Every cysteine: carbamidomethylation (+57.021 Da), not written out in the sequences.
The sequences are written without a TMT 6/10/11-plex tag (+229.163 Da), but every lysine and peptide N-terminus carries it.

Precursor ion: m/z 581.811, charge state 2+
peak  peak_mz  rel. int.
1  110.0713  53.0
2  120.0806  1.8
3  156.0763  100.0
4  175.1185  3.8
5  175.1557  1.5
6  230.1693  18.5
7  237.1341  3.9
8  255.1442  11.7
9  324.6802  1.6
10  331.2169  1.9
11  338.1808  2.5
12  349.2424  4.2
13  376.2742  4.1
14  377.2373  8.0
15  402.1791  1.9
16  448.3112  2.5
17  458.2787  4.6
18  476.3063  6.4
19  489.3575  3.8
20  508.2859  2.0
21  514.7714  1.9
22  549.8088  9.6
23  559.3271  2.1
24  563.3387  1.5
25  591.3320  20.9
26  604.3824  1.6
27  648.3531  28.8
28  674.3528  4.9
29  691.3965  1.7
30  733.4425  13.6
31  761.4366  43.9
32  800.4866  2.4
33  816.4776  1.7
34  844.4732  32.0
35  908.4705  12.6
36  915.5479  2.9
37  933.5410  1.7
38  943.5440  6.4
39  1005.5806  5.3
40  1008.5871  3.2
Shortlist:
#1 FVDGLM[Oxidation]VH - 99%
Modified residues: oxidation on M6
Calculated monoisotopic mass: 1161.6055 Da
Intensity explained: 88%
Protein match: 40S ribosomal protein S3 (NEMVEDRAFT_v1g158071, A7RFX1)
Protein positions: 152-159
Precursor neutral mass: 1161.607 Da
Termini: one end was not made by the enzyme
Order not fixed by the main ion series: none
Ion assignments: 156.0763 y1 | 255.1442 y2 | 402.1791 y3 | 377.2373 b1 | 476.3063 b2 | 591.3320 b3 | 648.3531 b4 | 761.4366 b5 | 908.4705 b6 | 237.1341 y2-H2O | 338.1808 y3-CH4SO | 508.2859 y5-CH4SO | 844.4732 b6-CH4SO | 943.5440 b7-CH4SO | 349.2424 a1 | 448.3112 a2 | 563.3387 a3 | 733.4425 a5 | 549.8088 p-CH4SO²⁺ | 110.0713 imm H | 120.0806 imm F | 230.1693 tag ion

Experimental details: This one is from Nematostella vectensis. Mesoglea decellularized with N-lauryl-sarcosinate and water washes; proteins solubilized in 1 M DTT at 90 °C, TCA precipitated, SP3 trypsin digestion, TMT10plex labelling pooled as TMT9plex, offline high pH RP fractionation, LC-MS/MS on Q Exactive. Experimental condition: material: decellularized mesoglea (extracellular matrix). Protein digestion was performed with trypsin. Instrument used: Q Exactive.